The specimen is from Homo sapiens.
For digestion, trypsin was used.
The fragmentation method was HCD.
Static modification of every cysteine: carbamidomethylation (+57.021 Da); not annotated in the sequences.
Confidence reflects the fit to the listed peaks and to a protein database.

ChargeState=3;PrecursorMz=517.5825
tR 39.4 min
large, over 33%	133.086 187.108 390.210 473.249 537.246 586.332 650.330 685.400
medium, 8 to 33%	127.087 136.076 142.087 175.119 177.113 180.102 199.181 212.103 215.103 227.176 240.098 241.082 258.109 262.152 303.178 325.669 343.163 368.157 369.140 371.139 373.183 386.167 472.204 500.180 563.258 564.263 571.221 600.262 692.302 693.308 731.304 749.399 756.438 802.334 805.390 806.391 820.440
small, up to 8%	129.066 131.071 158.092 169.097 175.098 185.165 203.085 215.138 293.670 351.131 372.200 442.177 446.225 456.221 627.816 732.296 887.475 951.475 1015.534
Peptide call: DVQEQMAVLM(ox)QSR (confident)
Mods: oxidation on M10
Precursor mass error: +1.8 ppm
Cleavages seen: 11 of 12
Neutral mass: 1549.726 Da
Residues the ladder does not order: D1-V2
Peak labels: [(158.092, "y1-17"), (175.119, "y1"), (187.108, "a2"), (215.103, "b2"), (262.152, "y2"), (293.670, "y5-64(2+)"), (325.669, "y5(2+)"), (343.163, "b3"), (368.157, "int QEQ-18"), (372.200, "y3-18"), (373.183, "y3-17"), (386.167, "int QEQ"), (390.210, "y3"), (472.204, "b4"), (473.249, "y4-64"), (537.246, "y4"), (586.332, "y5-64"), (600.262, "b5"), (650.330, "y5"), (685.400, "y6-64"), (731.304, "b6"), (749.399, "y6"), (756.438, "y7-64"), (802.334, "b7"), (820.440, "y7"), (887.475, "y8-64"), (951.475, "y8"), (1015.534, "y9-64")]